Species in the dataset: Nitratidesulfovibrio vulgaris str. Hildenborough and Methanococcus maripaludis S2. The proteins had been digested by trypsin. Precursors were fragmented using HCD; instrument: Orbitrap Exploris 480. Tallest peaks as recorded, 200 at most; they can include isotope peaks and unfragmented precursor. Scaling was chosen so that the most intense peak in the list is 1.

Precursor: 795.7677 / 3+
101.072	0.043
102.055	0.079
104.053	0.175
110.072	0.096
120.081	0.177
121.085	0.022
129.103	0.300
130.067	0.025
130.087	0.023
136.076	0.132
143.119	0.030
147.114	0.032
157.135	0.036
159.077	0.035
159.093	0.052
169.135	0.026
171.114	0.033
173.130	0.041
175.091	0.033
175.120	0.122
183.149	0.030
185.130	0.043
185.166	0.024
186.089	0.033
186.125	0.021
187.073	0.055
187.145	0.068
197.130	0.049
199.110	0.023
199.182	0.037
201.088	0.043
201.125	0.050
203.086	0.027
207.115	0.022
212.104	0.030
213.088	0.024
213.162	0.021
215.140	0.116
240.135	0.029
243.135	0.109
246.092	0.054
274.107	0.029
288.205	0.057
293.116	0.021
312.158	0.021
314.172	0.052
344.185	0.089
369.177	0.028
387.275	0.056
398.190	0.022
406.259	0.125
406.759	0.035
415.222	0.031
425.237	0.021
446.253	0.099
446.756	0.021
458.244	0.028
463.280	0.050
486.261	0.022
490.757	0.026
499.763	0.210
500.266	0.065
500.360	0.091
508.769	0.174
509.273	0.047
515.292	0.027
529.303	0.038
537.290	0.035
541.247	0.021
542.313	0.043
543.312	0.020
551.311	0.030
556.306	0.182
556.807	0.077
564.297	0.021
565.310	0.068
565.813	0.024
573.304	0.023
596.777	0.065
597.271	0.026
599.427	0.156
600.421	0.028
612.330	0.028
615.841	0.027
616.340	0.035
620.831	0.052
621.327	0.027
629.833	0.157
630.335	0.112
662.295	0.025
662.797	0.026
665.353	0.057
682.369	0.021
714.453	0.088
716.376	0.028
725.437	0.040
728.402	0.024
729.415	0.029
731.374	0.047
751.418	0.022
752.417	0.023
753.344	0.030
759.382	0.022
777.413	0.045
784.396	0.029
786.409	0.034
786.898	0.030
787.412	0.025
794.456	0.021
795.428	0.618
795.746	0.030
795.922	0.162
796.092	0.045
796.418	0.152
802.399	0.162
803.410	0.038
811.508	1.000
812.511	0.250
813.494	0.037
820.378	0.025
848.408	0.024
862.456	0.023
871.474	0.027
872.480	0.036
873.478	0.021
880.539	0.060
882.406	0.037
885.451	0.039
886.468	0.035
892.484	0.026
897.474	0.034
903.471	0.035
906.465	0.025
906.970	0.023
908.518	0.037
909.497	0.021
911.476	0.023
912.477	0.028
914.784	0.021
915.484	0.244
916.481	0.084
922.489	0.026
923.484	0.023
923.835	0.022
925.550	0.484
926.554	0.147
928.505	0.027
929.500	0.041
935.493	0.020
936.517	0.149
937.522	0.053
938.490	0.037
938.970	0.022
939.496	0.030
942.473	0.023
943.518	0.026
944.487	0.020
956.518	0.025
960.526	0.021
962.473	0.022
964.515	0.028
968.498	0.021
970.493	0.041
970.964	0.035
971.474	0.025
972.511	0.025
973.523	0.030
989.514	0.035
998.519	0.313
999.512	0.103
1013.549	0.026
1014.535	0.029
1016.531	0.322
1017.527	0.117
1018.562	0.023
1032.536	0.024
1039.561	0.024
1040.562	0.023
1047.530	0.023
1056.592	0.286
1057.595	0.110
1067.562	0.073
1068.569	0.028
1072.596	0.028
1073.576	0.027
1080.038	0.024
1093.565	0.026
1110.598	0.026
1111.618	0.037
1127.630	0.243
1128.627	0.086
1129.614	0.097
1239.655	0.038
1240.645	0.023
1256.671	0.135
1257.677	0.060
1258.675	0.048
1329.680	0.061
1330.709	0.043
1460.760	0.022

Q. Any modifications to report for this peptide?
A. No, none.

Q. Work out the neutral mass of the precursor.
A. With 1.00728 as the proton mass, (m/z − 1.00728) × 3 = 2384.281 Da.

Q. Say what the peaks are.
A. 175.120 = y1 +R | 288.205 = y2 +I | 387.275 = y3 +V | 500.360 = y4 +L | 599.427 = y5 +V | 714.453 = y6 +D | 811.508 = y7 +P | 406.259 = y7²⁺ | 925.550 = y8 +N | 463.280 = y8²⁺ | 1056.592 = y9 +M | 1127.630 = y10 +A | 1256.671 = y11 +E | 187.073 = b2 +GE | 274.107 = b3 +S | 802.399 = b8 | 915.484 = b9 +L | 458.244 = b9²⁺ | 1016.531 = b10 +T | 508.769 = b10²⁺ | 1129.614 = b11 +L | 565.310 = b11²⁺ | 629.833 = b12²⁺ +E | 665.353 = b13²⁺ +A | 908.518 = y8-NH3 | 1039.561 = y9-NH3 | 1110.598 = y10-NH3 | 1239.655 = y11-NH3 | 369.177 = b4-H2O | 784.396 = b8-H2O | 897.474 = b9-H2O | 998.519 = b10-H2O | 499.763 = b10-H2O²⁺ | 556.306 = b11-H2O²⁺ | 620.831 = b12-H2O²⁺ | 159.077 = a2 | 157.135 = int AL-CO | 173.130 = int SL-CO | 175.091 = int AM-CO | 185.130 = int AL | 185.166 = int VL-CO | 187.145 = int LT-CO | 197.130 = int LT-H2O | 201.088 = int EA | 201.125 = int SL | 203.086 = int AM | 212.104 = int NP | 213.088 = int PD | 213.162 = int VL | 215.140 = int LT | 243.135 = int LE | 246.092 = int MN | 312.158 = int PDV | 314.172 = int LEA | 344.185 = int TLE | 415.222 = int TLEA | 102.055 = E immonium | 104.053 = M immonium | 406.759 = y7²⁺+i | 500.266 = b10-H2O²⁺+i | 509.273 = b10²⁺+i | 556.807 = b11-H2O²⁺+i | 565.813 = b11²⁺+i | 630.335 = b12²⁺+i | 812.511 = y7+i | 916.481 = b9+i | 926.554 = y8+i | 1017.527 = b10+i | 1040.562 = y9-NH3+i | 1057.595 = y9+i | 1128.627 = y10+i | 1257.677 = y11+i | 1258.675 = y11+2i

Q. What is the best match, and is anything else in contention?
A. GESLKDTALTLEAMNPDVLVIR, probability 99%